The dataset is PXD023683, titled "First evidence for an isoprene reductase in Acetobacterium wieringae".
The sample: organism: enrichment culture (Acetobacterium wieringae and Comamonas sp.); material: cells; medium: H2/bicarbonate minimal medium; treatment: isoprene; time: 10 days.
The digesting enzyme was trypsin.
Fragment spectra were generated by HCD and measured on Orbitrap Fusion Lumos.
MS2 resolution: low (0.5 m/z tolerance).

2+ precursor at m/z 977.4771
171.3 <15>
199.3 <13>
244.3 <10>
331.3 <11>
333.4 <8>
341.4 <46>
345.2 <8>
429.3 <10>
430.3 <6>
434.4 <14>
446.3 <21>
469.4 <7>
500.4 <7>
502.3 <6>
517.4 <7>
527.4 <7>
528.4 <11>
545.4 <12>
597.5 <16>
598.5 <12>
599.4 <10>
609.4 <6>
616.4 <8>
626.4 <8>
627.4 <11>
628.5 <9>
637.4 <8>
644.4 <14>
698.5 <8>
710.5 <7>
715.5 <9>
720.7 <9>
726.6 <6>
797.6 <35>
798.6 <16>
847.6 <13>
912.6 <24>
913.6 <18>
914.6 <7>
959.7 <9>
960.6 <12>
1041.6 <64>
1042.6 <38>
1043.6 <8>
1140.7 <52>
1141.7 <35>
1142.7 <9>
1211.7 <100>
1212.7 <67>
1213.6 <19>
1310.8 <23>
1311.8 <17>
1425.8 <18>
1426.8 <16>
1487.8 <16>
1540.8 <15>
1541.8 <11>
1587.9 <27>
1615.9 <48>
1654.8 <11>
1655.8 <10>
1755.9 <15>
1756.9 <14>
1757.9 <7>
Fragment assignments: 333.4 is y3 +TGR, 434.4 is y4 +T, 597.5 is y5 +Y, 710.5 is y6 +L, 797.6 is y7 +S, 912.6 is y8 +D, 1041.6 is y9 +E, 1140.7 is y10 +V, 1211.7 is y11 +A, 1310.8 is y12 +V, 1425.8 is y13 +D, 1540.8 is y14 +D, 1654.8 is y15 +N, 1755.9 is y16 +T, 199.3 is b2 +VV, 644.4 is b6, 913.6 is b9 +VAV, 626.4 is b6-H2O, 627.4 is b6-NH3, 726.6 is b7-NH3, 171.3 is a2, 616.4 is a6, 715.5 is a7, 798.6 is y7 isotope, 914.6 is b9 isotope, 1141.7 is y10 isotope, 1212.7 is y11 isotope, 1311.8 is y12 isotope, 1426.8 is y13 isotope, 1541.8 is y14 isotope, 1655.8 is y15 isotope, 1756.9 is y16 isotope
Match: VVTNDDVAVEDSLYTTGR
Reliability: 99%
Formula: C82H132N22O33
Calculated mass: 1952.9327 Da
Precursor mass error: +3.5 ppm
Bonds covered: 14 of 17
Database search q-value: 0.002
Precursor neutral mass: 1952.940 Da
Peptide ends: one end was not made by the enzyme
Residues whose order the peaks leave open: T16-R18